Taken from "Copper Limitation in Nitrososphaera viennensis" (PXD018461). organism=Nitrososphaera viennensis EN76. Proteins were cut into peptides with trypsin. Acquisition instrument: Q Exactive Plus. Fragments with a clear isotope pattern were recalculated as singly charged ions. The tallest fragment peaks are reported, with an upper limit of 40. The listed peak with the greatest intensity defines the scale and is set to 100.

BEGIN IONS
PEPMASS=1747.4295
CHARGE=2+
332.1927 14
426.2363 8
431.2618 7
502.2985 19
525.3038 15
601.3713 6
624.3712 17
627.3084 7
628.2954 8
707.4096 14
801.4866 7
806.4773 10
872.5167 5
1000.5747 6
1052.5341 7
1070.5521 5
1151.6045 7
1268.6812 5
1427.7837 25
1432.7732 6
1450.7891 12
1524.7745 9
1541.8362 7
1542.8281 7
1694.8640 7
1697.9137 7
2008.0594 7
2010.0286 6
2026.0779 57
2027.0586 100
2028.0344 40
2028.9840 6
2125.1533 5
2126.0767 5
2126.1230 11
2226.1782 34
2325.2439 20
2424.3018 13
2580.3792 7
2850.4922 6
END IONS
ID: ITNTGSAPATGVVVTVPGSSGVNPTTQQASLVAVGQK [90%]
Modifications: none
Molecular formula: C149H253N43O53
Theoretical neutral mass: 3492.8424 Da
Share of listed intensity explained: 60%
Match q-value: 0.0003
Protein match: CARDB domain-containing protein (NVIE_028570, A0A060HUM0)
Precursor neutral mass: 3492.844 Da
Stretches of unproven order: I1-T10, G11-V12, P17-S20, G21-V22, P24-Q27, S30-L31, G35-K37
Matched peaks: 332.1927: y3 | 426.2363: internal-PATGV | 431.2618: y4 | 502.2985: y5 | 525.3038: internal-PATGVV | 601.3713: y6 | 627.3084: b7-18 | 628.2954: b7-17 | 801.4866: y8 | 872.5167: y9 | 1000.5747: y10 | 1052.5341: b12-18 | 1070.5521: b12 | 1151.6045: b13-18 | 1268.6812: b14 | 1427.7837: y14 | 1450.7891: b16-18 | 1524.7745: y15-17 | 1541.8362: y15 | 1542.8281: y15+i | 1697.9137: y17 | 2008.0594: y21-18 | 2026.0779: y21 | 2125.1533: y22 | 2226.1782: y23 | 2325.2439: y24 | 2424.3018: y25 | 2580.3792: y27